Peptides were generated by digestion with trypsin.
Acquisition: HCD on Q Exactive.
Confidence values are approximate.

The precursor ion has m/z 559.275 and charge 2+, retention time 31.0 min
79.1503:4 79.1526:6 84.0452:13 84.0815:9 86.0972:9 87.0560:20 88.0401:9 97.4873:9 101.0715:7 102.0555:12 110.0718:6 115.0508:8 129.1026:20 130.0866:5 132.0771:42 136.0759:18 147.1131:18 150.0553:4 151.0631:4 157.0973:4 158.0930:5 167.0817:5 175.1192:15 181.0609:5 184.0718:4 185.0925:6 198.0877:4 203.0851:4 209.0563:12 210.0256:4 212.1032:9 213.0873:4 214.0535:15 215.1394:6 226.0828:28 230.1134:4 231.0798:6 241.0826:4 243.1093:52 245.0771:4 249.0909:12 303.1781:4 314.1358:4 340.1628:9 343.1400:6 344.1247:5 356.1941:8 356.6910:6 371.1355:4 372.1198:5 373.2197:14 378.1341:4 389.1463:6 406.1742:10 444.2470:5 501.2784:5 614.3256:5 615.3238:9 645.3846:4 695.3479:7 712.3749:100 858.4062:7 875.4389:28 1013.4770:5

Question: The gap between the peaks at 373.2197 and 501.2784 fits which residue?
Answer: The spacing comes out at 128.0587. That corresponds to glutamine (Q), residue mass 128.0586.

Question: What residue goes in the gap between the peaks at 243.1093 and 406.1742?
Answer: Observed 163.0649, residue mass 163.0633, matched to tyrosine (Y).

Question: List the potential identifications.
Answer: NQYPNQPTR, 0.99

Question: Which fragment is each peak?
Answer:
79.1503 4 unassigned
79.1526 6 unassigned
84.0452 13 Imm-Q-NH3
84.0815 9 unassigned
86.0972 9 unassigned
87.0560 20 a1
88.0401 9 unassigned
97.4873 9 unassigned
101.0715 7 Imm-Q
102.0555 12 unassigned
110.0718 6 unassigned
115.0508 8 unassigned
129.1026 20 unassigned
130.0866 5 unassigned
132.0771 42 unassigned
136.0759 18 Imm-Y
147.1131 18 unassigned
150.0553 4 unassigned
151.0631 4 unassigned
157.0973 4 unassigned
158.0930 5 y1-NH3
167.0817 5 unassigned
175.1192 15 y1
181.0609 5 unassigned
184.0718 4 unassigned
185.0925 6 unassigned
198.0877 4 unassigned
203.0851 4 unassigned
209.0563 12 unassigned
210.0256 4 unassigned
212.1032 9 internal PN
213.0873 4 unassigned
214.0535 15 unassigned
215.1394 6 unassigned
226.0828 28 b2-NH3
230.1134 4 unassigned
231.0798 6 unassigned
241.0826 4 unassigned
243.1093 52 b2
245.0771 4 unassigned
249.0909 12 unassigned
303.1781 4 unassigned
314.1358 4 unassigned
340.1628 9 internal PNQ
343.1400 6 unassigned
344.1247 5 unassigned
356.1941 8 y3-NH3
356.6910 6 y6^2
371.1355 4 unassigned
372.1198 5 unassigned
373.2197 14 y3
378.1341 4 unassigned
389.1463 6 b3-NH3
406.1742 10 b3
444.2470 5 unassigned
501.2784 5 y4
614.3256 5 unassigned
615.3238 9 y5
645.3846 4 unassigned
695.3479 7 y6-NH3
712.3749 100 y6
858.4062 7 y7-NH3
875.4389 28 y7
1013.4770 5 unassigned

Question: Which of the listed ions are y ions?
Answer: y1, y3, y4, y5, y6 and y7.

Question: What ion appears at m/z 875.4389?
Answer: That peak, m/z 875.4389, is y7: the last 7 residues (YPNQPTR), charge 1+.

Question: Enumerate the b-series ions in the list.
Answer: b2 and b3.

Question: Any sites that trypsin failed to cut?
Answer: No missed cleavages.